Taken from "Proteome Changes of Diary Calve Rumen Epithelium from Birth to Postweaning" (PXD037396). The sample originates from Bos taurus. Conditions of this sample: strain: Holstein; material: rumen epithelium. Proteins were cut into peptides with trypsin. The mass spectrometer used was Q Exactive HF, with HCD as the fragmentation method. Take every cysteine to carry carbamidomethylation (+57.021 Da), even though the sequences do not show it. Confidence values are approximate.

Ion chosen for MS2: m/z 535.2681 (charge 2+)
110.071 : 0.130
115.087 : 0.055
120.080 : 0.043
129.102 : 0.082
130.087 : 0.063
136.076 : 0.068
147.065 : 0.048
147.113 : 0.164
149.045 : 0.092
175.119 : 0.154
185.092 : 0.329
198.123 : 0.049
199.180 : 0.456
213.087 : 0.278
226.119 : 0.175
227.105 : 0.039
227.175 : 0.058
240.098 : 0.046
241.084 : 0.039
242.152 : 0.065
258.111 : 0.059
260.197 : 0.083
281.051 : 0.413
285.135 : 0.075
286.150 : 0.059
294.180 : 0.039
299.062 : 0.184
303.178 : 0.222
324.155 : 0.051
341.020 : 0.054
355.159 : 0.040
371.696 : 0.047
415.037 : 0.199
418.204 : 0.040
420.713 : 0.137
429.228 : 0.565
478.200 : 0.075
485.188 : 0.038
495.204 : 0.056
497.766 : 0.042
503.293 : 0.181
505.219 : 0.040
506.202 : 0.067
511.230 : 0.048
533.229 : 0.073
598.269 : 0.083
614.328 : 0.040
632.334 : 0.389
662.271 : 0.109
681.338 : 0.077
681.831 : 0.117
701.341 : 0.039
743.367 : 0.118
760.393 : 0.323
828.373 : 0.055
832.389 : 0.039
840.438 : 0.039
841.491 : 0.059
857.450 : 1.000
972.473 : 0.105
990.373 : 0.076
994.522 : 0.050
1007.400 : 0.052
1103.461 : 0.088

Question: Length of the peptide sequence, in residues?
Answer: The peptide is 9 residues long.

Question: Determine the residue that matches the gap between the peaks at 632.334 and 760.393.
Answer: Between the peaks lies a gap of 128.059, matching glutamine (Q), for which the residue mass is 128.059.

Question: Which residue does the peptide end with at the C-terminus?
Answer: Arginine, written R.

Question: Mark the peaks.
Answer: 175.119 = y1 +R; 303.178 = y2 +Q; 503.293 = y4 +SI; 632.334 = y5 +E; 760.393 = y6 +Q; 857.450 = y7 +P; 429.228 = y7++; 972.473 = y8 +D; 213.087 = b2 +PD; 286.150 = y2-NH3; 614.328 = y5-H2O; 743.367 = y6-NH3; 371.696 = y6-H2O++; 420.713 = y7-NH3++; 185.092 = a2; 198.123 = int. PQ-CO; 226.119 = int. PQ; 240.098 = int. QE-H2O; 242.152 = int. IQ; 258.111 = int. QE; 355.159 = int. PQE

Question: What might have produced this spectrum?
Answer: PDPQESIQR (prob. 99%)